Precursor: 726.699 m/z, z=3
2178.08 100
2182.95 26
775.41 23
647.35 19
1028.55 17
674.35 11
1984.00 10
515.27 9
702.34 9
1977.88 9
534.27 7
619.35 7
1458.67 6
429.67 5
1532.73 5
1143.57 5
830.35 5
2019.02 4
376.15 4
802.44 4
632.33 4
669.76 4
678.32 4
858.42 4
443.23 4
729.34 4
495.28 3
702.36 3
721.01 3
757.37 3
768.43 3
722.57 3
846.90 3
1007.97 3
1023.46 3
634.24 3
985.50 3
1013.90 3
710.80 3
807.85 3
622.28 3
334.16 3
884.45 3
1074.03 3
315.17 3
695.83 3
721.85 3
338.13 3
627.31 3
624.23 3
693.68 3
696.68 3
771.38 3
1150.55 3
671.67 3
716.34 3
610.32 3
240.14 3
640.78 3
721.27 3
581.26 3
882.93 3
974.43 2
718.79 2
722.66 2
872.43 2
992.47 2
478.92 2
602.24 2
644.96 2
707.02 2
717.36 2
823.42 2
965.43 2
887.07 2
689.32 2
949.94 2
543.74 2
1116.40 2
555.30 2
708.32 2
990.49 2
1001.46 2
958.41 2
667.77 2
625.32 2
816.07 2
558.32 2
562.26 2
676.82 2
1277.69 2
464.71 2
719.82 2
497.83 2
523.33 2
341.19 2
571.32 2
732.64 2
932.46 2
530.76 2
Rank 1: (cam)-HPELLQPYDPEKNEVNAK [less likely, 30%] / H(cam)PELLQPYDPEKNEVNAK [less likely, 10%]
The peaks do not settle the modification site.
Peaks accounted for (top candidate):
  315.17 y3-NH3
  534.27 b4
  647.35 b5
  674.35 y6
  702.34 y12 2+
  721.01 precursor-NH3 3+
  757.37 y13-H2O 2+
  775.41 b6
  802.44 y7
  1007.97 b17-NH3 2+
  1028.55 y9
  1143.57 y10
  1150.55 b9
  1984.00 y17
  2178.08 precursor

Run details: The biological material was derived from Mus musculus. Proteolysis was carried out with trypsin. Mass spectrometer: Q Exactive HF. Fragmentation method: CID.